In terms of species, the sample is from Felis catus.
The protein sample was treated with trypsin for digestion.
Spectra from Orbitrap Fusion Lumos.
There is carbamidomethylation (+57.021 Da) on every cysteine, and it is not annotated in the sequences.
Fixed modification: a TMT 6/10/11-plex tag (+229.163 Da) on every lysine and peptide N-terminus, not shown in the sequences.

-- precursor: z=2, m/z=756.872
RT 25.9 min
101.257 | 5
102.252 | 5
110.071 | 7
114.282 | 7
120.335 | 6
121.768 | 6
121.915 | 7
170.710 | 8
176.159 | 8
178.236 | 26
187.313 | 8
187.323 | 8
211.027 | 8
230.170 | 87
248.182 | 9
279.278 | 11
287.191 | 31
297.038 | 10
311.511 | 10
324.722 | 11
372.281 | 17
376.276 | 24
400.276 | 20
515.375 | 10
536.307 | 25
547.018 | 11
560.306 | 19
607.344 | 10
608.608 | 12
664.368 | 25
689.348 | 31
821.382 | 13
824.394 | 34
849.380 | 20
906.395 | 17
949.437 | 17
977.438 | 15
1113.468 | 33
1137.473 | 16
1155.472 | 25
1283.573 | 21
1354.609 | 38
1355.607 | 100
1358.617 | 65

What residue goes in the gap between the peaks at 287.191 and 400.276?
For a gap of 113.085, the match is leucine or isoleucine (L/I), with residue mass 113.084.

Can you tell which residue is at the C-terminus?
K = lysine.

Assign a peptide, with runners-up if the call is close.
GICECGACK
Match probability: 99%

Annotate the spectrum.
376.276 [y(1) +K], 536.307 [y(2) +C], 607.344 [y(3) +A], 664.368 [y(4) +G], 824.394 [y(5) +C], 1113.468 [y(7) +CE], 287.191 [b(1) +G], 400.276 [b(2) +I], 560.306 [b(3) +C], 689.348 [b(4) +E], 849.380 [b(5) +C], 906.395 [b(6) +G], 977.438 [b(7) +A], 1137.473 [b(8) +C], 372.281 [a(2)], 821.382 [a(5)], 949.437 [a(7)], 230.170 [cleaved tag]

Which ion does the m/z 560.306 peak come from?
The signal at m/z 560.306 is annotated b(3): the first 3 residues (GIC), charge 1+.